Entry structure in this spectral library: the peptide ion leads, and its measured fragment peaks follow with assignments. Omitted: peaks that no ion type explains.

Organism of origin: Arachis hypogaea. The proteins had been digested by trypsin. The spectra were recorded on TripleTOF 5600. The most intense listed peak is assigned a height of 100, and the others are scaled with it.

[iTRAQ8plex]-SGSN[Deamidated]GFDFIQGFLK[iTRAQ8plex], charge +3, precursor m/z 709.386
305.213 23 intact tag
392.243 35 b1
431.257 9 b2-H2O
451.321 100 y1
518.292 8 b3-H2O
564.398 34 y2
651.313 26 b4
690.347 9 b5-H2O
768.500 46 y4
896.554 11 y5
970.444 74 b7
1089.522 17 a8
1117.530 34 b8
1230.578 14 b9
1401.762 10 y9-NH3
Posterior probability: 0.98

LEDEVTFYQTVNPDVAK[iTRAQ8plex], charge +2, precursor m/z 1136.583
243.132 15 b2
305.211 18 intact tag
451.313 34 y1
473.183 11 EDEV internal
522.365 28 y2
621.419 39 y3
687.317 22 b6
816.374 21 b7-H2O
833.507 100 y5
834.388 22 b7
947.537 66 y6
1046.610 29 y7
1125.501 16 b9
1147.642 18 y8
1275.702 32 y9
1420.746 9 y10-H2O
1438.755 54 y10
Posterior probability: 0.99